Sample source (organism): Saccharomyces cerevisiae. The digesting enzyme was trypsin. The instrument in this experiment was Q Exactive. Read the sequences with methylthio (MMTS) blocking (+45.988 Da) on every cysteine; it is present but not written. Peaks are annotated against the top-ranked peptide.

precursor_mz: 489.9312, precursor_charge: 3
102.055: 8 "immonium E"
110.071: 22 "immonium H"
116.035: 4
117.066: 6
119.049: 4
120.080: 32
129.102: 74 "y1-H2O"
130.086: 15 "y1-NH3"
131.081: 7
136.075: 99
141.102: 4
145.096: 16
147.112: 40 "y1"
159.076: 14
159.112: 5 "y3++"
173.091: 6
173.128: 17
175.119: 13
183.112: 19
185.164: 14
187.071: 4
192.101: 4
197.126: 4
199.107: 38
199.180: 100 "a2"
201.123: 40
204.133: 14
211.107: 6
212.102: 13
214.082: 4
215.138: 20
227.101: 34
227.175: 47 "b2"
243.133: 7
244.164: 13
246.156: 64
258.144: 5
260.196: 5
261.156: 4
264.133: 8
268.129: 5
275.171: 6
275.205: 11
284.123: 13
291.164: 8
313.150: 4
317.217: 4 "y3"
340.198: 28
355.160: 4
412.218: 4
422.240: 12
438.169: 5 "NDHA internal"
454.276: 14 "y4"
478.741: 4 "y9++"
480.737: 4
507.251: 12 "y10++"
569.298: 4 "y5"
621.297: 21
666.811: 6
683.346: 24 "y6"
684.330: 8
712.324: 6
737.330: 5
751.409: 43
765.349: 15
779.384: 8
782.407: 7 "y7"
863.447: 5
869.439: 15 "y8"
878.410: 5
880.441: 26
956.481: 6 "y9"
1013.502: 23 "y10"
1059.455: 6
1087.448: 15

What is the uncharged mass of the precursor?
It comes to 1466.772 Da, via (m/z − 1.00728) × 3.

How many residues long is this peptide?
Peptide length = 14 residues.

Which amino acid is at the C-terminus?
K (lysine).

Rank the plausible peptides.
  ILEVGSSVNDHAVK [0.99]

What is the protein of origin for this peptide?
Uncharacterized SVF1-like protein YLR225C (YLR225C, Q05948), residues 311 to 324.

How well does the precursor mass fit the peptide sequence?
The theoretical m/z is 489.9316, which gives an error of -0.8 ppm.

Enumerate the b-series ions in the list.
b2.